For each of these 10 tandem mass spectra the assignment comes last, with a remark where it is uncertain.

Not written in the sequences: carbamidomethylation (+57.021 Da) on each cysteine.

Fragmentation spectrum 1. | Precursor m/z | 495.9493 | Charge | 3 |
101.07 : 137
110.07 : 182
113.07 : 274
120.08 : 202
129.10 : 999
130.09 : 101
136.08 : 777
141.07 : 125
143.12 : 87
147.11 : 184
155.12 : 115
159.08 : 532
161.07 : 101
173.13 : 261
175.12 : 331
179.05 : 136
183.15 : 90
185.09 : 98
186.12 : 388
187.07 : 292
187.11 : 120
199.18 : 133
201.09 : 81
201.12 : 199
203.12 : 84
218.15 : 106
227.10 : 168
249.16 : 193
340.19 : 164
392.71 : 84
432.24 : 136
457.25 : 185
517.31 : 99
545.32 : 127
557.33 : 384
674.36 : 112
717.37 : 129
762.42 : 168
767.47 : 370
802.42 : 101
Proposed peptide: DALYAGKPLPEIAK
Probability: 90%
Peaks accounted for:
y1-H2O	129.10
y1-NH3	130.09
imm(Y)	136.08
y1	147.11
a2	159.08
b2	187.07
y2-NH3	201.12
y2	218.15
internal LPE	340.19
y5	557.33
y7	767.47

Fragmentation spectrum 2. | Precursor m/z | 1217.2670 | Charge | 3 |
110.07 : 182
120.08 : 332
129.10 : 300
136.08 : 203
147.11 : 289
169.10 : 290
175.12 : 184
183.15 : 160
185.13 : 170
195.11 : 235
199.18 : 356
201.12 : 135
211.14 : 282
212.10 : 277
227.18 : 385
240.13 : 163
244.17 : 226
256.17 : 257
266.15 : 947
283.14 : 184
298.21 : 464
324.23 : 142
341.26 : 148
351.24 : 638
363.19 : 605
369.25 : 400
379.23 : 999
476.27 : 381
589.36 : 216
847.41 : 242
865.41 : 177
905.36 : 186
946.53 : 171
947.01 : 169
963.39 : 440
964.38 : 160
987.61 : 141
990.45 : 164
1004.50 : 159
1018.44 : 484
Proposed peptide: GTSSSSSSSHIPLLSTLPPAIPNAGLTLPGHSSSS[Phospho]PK
Probability: 20%
Could also be: GTSSSSSSSHIPLLSTLPPAIPNAGLTLPGHS[Phospho]SSSPK (15%); GTSSSSSSSHIPLLSTLPPAIPNAGLTLPGHSS[Phospho]SSPK (10%); GTSSSSSSSHIPLLSTLPPAIPNAGLTLPGHSSS[Phospho]SPK (10%)
Peaks accounted for for the leading candidate:
imm(H)	110.07
y1-H2O	129.10
y1	147.11
y2	244.17
y9-H3PO4	865.41
b10	905.36
y9	963.39
a11	990.45
y20^2	1004.50
b11	1018.44

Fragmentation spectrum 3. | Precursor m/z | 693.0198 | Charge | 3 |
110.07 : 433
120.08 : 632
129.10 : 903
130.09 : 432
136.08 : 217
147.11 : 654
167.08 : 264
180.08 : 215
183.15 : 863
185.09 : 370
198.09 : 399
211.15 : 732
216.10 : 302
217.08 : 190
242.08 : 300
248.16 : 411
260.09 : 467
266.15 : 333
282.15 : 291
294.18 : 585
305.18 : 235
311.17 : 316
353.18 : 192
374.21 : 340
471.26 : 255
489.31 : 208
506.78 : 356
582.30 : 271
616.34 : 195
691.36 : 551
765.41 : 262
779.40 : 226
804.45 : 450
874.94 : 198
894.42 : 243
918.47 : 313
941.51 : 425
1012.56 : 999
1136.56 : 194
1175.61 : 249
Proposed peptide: QSLPSVSELNKDNIEEFK
Probability: 90%
Peaks accounted for:
imm(F)	120.08
y1-H2O	129.10
y1-NH3	130.09
y1	147.11
b2-H2O	198.09
b2	216.10
y2	294.18
b3-H2O	311.17
internal LNKD	471.26
y6	779.40
y15^2	874.94
y7	894.42
b9	941.51
y9	1136.56

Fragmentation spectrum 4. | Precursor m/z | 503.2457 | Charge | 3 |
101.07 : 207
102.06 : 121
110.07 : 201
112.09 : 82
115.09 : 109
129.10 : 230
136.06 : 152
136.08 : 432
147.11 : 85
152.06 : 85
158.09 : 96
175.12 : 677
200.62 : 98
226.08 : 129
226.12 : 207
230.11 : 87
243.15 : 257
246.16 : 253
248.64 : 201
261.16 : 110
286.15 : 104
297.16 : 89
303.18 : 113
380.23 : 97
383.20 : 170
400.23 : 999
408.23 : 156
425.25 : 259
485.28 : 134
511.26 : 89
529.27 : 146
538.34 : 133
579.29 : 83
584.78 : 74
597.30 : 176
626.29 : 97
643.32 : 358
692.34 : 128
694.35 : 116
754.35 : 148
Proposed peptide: KNS[Phospho]ILTQNEPQR
Probability: 95%
Peaks accounted for:
imm(Q)	101.07
imm(E)	102.06
imm(R-NH3)	112.09
y1-NH3	158.09
y1	175.12
y3^2	200.62
b2-NH3	226.12
internal TQ	230.11
b2	243.15
y2-NH3	286.15
y2	303.18
y3-NH3	383.20
y3	400.23
b4-H3PO4	425.25
y4-H2O	511.26
y4	529.27
b5-H3PO4	538.34
y5-NH3	626.29
y5	643.32
y6-NH3	754.35

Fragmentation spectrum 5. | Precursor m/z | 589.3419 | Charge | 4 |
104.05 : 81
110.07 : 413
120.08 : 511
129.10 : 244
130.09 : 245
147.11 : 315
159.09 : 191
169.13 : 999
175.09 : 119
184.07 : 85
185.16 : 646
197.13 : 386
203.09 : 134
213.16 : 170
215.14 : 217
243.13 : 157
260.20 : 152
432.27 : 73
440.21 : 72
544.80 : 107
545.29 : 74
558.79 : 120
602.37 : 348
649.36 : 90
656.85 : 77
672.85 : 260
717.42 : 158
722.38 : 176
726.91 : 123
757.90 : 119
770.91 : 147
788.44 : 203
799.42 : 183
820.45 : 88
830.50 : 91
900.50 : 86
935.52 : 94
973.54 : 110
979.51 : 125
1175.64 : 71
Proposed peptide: LVPVFGINRPFFHIDVATALK
Probability: 90%
Peaks accounted for:
imm(H)	110.07
imm(F)	120.08
y1-H2O	129.10
y1-NH3	130.09
y1	147.11
a2	185.16
b2	213.16
y2	260.20
internal FFHI	545.29
y17^3	649.36
y7	717.42
y8	830.50
y17^2	973.54

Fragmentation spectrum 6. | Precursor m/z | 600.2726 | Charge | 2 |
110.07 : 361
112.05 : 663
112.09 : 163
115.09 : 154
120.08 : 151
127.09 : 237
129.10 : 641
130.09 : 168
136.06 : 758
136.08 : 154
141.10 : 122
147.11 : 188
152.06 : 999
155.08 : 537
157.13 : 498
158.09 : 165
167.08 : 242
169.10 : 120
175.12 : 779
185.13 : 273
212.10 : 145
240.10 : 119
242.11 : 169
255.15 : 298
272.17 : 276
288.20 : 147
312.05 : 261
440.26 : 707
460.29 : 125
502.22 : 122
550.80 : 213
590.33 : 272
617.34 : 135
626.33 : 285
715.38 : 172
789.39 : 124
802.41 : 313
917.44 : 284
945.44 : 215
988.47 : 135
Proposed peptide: LADSDS[Phospho]ATAIR
Probability: 70%
Could also be: LADS[Phospho]DSATAIR (20%)
Peaks accounted for for the leading candidate:
imm(R-NH3)	112.09
a2	157.13
y1-NH3	158.09
y1	175.12
b2	185.13
y2	288.20
y4	460.29
b5	502.22
y7-H3PO4	715.38
y8-H3PO4	802.41
y9-H3PO4	917.44
y10-H3PO4	988.47

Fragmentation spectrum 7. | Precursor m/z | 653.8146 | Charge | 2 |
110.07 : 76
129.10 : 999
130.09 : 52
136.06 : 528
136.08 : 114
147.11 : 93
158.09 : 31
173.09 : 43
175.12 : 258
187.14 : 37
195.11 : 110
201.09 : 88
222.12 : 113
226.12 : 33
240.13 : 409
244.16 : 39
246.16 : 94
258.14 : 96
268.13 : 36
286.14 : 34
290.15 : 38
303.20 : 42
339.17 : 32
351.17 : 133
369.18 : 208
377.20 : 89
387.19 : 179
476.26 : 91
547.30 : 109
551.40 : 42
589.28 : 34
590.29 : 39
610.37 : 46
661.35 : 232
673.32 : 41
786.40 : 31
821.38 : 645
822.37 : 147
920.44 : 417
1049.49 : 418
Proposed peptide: EKEVCNAVMAR
Probability: 99%
Peaks accounted for:
y1-NH3	158.09
y1	175.12
b2-H2O	240.13
y2	246.16
b2	258.14
b3-H2O	369.18
y3	377.20
b3	387.19
y4	476.26
y5	547.30
y6	661.35
y7	821.38
y8	920.44
y9	1049.49

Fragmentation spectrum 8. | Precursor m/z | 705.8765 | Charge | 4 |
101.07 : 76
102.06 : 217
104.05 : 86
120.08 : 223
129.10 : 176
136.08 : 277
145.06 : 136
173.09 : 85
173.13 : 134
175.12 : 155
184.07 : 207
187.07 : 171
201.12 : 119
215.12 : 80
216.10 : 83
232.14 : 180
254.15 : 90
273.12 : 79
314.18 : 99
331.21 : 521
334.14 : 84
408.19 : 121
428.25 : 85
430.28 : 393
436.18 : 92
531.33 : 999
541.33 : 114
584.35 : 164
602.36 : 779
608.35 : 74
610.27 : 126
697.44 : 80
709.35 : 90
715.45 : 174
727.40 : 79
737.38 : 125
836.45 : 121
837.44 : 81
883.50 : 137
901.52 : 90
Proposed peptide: SGAGYMQELLDTIKEIGIGELATVVGR
Probability: 90%
Peaks accounted for:
imm(Q)	101.07
imm(E)	102.06
imm(M)	104.05
imm(Y)	136.08
b2	145.06
internal AT	173.09
internal TV-CO	173.13
y1	175.12
internal GE	187.07
internal TV	201.12
y2-NH3	215.12
b3	216.10
y2	232.14
b4	273.12
y3-NH3	314.18
y3	331.21
a5	408.19
internal KEIG	428.25
y4	430.28
b5	436.18
y5	531.33
y6-H2O	584.35
y6	602.36
y7-H2O	697.44
y7	715.45
y9-H2O	883.50

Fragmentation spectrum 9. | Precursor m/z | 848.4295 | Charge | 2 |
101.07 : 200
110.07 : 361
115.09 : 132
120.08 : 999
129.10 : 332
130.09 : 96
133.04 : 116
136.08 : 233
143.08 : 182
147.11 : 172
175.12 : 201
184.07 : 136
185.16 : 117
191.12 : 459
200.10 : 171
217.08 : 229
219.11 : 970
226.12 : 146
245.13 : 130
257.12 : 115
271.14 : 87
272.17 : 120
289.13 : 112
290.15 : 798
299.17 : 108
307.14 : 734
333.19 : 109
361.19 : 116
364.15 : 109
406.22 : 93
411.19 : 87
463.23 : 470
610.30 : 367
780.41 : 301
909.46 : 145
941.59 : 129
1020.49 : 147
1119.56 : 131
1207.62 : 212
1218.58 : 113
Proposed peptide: FAAAQGLQEGLFGVCK
Probability: 99%
Peaks accounted for:
imm(Q)	101.07
internal AA-CO	115.09
imm(F)	120.08
y1-H2O	129.10
y1-NH3	130.09
imm(C(cam))	133.04
internal AA	143.08
y1	147.11
a2	191.12
internal AQ	200.10
b2	219.11
internal AQG	257.12
y2-H2O	289.13
b3	290.15
internal QGL	299.17
y2	307.14
a4	333.19
b4	361.19
y3	406.22
y4	463.23
y5	610.30
y7	780.41
y8	909.46
y9-NH3	1020.49
y11	1207.62

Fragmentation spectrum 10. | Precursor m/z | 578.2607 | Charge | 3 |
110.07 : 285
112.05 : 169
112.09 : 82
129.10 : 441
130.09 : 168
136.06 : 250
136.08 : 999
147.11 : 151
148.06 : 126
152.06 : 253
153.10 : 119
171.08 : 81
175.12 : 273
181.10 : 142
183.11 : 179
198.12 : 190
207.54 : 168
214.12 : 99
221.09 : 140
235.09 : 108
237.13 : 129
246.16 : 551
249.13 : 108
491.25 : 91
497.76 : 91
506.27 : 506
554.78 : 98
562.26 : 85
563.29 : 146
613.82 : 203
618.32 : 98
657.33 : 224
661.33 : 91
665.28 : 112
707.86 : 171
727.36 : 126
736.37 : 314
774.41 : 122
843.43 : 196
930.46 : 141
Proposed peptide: YGTSTNPAS[Phospho]RPSTASR
Probability: 85%
Could also be: YGTSTNPASRPS[Phospho]TASR (5%)
Peaks accounted for for the leading candidate:
imm(R-NH3)	112.09
imm(Y)	136.08
y1	175.12
b2	221.09
y10-H3PO4^2	506.27
y11-H3PO4^2	563.29
y12-H3PO4^2	613.82
y6	618.32
y13-H3PO4^2	657.33
y14-H3PO4^2	707.86
y15-H3PO4^2	736.37
y7	774.41
y8-H3PO4	843.43

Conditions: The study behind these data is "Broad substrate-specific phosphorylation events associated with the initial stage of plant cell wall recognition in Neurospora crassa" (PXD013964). Biological source: Neurospora crassa. Cleaved with trypsin. What were the spectra measured on? Q Exactive.